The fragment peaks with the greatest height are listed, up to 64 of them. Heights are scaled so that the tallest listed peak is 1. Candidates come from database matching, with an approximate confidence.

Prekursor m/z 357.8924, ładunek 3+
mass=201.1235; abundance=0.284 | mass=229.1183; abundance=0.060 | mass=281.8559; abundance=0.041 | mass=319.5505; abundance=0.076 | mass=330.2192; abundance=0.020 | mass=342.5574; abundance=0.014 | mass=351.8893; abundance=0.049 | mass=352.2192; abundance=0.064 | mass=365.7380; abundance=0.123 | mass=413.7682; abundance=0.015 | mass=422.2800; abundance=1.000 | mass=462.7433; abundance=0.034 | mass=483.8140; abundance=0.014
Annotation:
330.2192 → y5++
365.7380 → y6++ +A
422.2800 → y7++ +L
281.8559 → y7+++
319.5505 → y8+++ +L
229.1183 → b2 +DL
413.7682 → y7-NH3++
201.1235 → a2
351.8893 → precursor-H2O+++
352.2192 → precursor-NH3+++
Peptide call: DLLASLKRR
P(correct): 90%
Next best: -
Modified residues: none
Elemental formula: C46H86N16O13
Mass error: -0.6 ppm
Share of listed intensity explained: 97%
Source protein: Pre-mRNA-splicing factor ATP-dependent RNA helicase PRP16 (DHX38, Q92620)
Protein positions: 52-60
Organism: Homo sapiens
Precursor neutral mass: 1070.655 Da
Order taken from the database: S5-R9

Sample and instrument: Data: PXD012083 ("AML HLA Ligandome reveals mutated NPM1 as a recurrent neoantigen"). The analysed material came from Homo sapiens. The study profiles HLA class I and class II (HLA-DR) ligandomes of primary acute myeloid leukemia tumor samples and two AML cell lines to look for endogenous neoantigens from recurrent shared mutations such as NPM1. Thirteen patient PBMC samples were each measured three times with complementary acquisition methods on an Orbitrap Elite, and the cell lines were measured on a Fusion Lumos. Prep note: protease digestion skipped. Peptide fragmentation: CID.